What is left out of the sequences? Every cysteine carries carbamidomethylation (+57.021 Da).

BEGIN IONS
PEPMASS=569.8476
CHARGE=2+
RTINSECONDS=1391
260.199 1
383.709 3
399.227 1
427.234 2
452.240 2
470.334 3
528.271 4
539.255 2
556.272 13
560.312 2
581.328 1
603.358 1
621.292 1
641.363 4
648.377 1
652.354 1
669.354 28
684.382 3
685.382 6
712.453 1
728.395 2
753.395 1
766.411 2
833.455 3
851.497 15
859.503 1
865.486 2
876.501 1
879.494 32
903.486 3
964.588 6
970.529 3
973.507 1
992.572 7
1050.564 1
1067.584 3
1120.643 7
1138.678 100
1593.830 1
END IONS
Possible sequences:
- [Formyl]-RLEEIPLIK | 55%
- something else | 45%
Neutral mass: 1137.681 Da
Peak annotations: 260.199: y2; 470.334: y4; 712.453: y6; 427.234: b3; 556.272: b4; 669.354: b5; 766.411: b6; 383.709: b6^2; 879.494: b7; 992.572: b8; 539.255: b4-NH3; 641.363: a5; 851.497: a7; 964.588: a8; 1138.678: precursor

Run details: Organism(s): Mus musculus. Sample conditions: extract: BONCAT-labelled protein enrichment (DBCO beads). The enzyme used for digestion was trypsin. Spectrometer: timsTOF Pro.